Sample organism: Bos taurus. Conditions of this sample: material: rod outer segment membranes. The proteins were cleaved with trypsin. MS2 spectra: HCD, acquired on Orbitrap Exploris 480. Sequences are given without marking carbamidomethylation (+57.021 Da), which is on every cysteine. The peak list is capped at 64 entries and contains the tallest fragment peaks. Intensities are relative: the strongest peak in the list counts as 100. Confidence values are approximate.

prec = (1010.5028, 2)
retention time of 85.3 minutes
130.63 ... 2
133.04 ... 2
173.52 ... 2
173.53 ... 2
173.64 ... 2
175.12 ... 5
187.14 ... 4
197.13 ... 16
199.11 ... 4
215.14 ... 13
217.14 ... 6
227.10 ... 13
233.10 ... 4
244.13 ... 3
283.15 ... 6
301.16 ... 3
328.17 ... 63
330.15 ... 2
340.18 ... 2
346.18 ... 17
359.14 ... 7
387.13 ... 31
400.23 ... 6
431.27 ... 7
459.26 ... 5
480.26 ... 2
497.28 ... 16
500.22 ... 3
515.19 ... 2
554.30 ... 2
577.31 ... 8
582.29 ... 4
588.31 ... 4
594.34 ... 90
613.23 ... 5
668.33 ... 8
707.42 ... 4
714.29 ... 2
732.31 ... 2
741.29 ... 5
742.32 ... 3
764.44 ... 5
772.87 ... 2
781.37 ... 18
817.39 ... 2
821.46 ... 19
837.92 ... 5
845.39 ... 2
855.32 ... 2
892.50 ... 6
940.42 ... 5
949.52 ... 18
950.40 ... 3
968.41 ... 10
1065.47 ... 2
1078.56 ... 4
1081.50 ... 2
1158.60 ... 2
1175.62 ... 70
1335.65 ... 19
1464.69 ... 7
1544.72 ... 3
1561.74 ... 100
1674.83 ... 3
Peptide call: LTMLPECPEGAGGLPPPQR, secure
Chemical formula: C87H142N24O27S2; Monoisotopic mass: 2018.9918 Da; Precursor error: -0.4 ppm; Share of listed intensity explained: 89%; Bond coverage: 16 of 18; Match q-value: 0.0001; Protein's organism: Bos taurus; Stretches of unproven order: L1-T2, P17-Q18
Fragment matches:
mz,ion
1561.74,y_15
594.34,y_5
1175.62,y_12
328.17,b_3-18
387.13,internal-PEC
1335.65,y_13
821.46,y_8
949.52,y_10
781.37,y_15^2+
346.18,b_3
197.13,b_2-18
497.28,y_4
215.14,b_2
227.10,internal-PE
668.33,y_13^2+
577.31,y_5-17
1464.69,y_14
431.27,a_4
400.23,y_3
892.50,y_9
764.44,y_7
459.26,b_4
837.92,y_16^2+
613.23,internal-PECPE
175.12,y_1
233.10,internal-TM
1078.56,y_11
199.11,internal-PE-28
187.14,a_2
588.31,y_12^2+
707.42,y_6
500.22,internal-LPEC
1544.72,y_15-17
1674.83,y_16
480.26,y_4-17
133.04,C(cam) immonium
845.39,b_7
817.39,a_7
772.87,y_15-17^2+
1158.60,y_12-17
340.18,internal-LPE